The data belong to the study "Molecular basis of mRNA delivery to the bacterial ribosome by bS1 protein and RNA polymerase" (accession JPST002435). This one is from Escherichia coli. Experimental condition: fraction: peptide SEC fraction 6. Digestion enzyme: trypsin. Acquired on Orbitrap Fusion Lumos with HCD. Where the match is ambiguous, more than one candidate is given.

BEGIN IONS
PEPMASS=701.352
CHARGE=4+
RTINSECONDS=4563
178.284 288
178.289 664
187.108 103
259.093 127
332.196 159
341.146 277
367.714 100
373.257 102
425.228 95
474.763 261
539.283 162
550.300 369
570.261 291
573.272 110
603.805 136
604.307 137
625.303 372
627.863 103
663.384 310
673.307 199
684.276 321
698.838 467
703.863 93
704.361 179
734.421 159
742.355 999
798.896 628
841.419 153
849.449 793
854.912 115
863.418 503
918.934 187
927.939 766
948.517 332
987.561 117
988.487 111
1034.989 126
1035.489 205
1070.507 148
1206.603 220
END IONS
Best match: HAIEVLADVEEISFNFFHSEDVVR [very strong]
Mods: none
Calculated mass: 2801.3661 Da
Intensity explained: 78%
Cleavages seen: 14 of 23
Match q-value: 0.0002
Protein: PhoH-like protein (ybeZ, P0A9K5)
Location: 286-309
Taxon: Escherichia coli
Precursor neutral mass: 2801.379 Da
Annotated peaks: 259.093 internal-EE; 332.196 b6++; 367.714 b7++; 373.257 y3; 425.228 b8++; 474.763 b9++; 539.283 b10++; 550.300 b5; 603.805 b11++; 604.307 b11++ 13C; 625.303 y10++; 663.384 b6; 698.838 y11++; 703.863 b13++; 704.361 y6; 734.421 b7; 742.355 y12++; 798.896 y13++; 841.419 y7; 849.449 b8; 854.912 y14-NH3++; 863.418 y14++; 918.934 y15-H2O++; 927.939 y15++; 948.517 b9; 988.487 y8; 1034.989 y17++; 1035.489 y17++ 13C; 1070.507 y18++; 1206.603 b11